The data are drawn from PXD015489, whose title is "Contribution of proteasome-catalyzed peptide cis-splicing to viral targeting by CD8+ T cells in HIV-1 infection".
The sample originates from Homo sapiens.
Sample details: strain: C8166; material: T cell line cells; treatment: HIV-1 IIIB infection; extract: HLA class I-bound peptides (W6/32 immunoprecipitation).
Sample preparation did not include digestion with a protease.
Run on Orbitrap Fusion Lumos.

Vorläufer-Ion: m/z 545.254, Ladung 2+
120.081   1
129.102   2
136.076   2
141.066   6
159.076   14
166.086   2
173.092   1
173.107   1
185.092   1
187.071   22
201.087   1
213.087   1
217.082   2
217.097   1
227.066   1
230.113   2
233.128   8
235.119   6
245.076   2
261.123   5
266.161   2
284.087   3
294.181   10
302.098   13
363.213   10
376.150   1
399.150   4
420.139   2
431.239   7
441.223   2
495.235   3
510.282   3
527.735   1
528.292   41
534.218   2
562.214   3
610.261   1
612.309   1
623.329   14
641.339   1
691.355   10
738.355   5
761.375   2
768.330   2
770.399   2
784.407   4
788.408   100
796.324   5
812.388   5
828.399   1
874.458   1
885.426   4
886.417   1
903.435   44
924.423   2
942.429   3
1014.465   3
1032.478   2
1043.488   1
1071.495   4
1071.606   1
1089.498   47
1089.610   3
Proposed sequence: GEDPYPHKF, 0.99
Mods: none | Chemical formula: C51H68N12O15 | Intensity explained: 88% | Backbone bonds with an ion: 8 of 8 | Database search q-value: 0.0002 | Organism: Homo sapiens
Marked peaks:
120.081  imm F
136.076  imm Y
159.076  a2
166.086  y1
185.092  int(DP-CO)
187.071  b2
213.087  int(DP)
217.082  int(ED-CO)
227.066  int(ED-H2O)
233.128  int(PY-CO)
235.119  int(PH)
245.076  int(ED)
261.123  int(PY)
266.161  int(HK)
284.087  b3-H2O
294.181  y2
302.098  b3
363.213  int(PHK)
376.150  int(DPY)
399.150  b4
431.239  y3
495.235  int(PYPH)
510.282  y4-H2O
528.292  y4
534.218  a5
562.214  b5
623.329  int(PYPHK)
691.355  y5
768.330  a7
788.408  y6
796.324  b7
885.426  y7-H2O
903.435  y7
924.423  b8
1014.465  y8-H2O
1032.478  y8
1089.498  precursor